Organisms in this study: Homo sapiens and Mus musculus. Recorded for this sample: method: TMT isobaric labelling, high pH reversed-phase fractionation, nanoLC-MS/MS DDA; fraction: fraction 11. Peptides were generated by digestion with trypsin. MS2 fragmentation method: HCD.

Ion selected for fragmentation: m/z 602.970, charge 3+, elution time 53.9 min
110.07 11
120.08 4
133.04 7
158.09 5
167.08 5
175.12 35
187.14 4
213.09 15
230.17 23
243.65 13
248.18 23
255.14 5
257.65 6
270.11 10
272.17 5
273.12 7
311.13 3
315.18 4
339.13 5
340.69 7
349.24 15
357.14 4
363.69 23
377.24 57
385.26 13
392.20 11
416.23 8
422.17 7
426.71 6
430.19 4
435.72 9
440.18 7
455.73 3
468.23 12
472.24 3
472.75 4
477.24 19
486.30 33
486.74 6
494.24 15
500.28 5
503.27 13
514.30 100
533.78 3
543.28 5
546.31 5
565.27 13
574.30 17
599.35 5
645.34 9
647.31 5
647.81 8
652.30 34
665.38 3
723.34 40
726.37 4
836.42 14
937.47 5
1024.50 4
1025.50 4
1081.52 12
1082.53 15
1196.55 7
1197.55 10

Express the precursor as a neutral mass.
1805.888 Da, where the mass equals 3 times (m/z − 1.00728).

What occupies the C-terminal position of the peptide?
Arginine (R).

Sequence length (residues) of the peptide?
The peptide has 15 residues.

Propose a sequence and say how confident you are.
(+229.16)-FHPN(+0.98)GSTLASAGFDR [0.99]

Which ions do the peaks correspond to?
y1 +R at 175.12; y4 +GFD at 494.24; y5 +A at 565.27; y6 +S at 652.30; y7 +A at 723.34; y8 +L at 836.42; y9 +T at 937.47; y10 +S at 1024.50; y11 +G at 1081.52; y12 +N(+0.98) at 1196.55; y13++ +P at 647.31; b1 +(+229.16)-F at 377.24; b2 +H at 514.30; b2++ at 257.65; b4 +PN(+0.98) at 726.37; b4++ at 363.69; b5++ +G at 392.20; b6++ +S at 435.72; y1-NH3 at 158.09; y2-NH3 at 273.12; b6-H2O++ at 426.71; b7-H2O++ at 477.24; b8-H2O++ at 533.78; a1 at 349.24; a2 at 486.30; int(PN(+0.98)) at 213.09; int(PN(+0.98)G) at 270.11; int(PN(+0.98)GS) at 357.14; immonium H at 110.07; immonium F at 120.08; whole tag at 230.17; y10 13C at 1025.50; y11 13C at 1082.53; y12 13C at 1197.55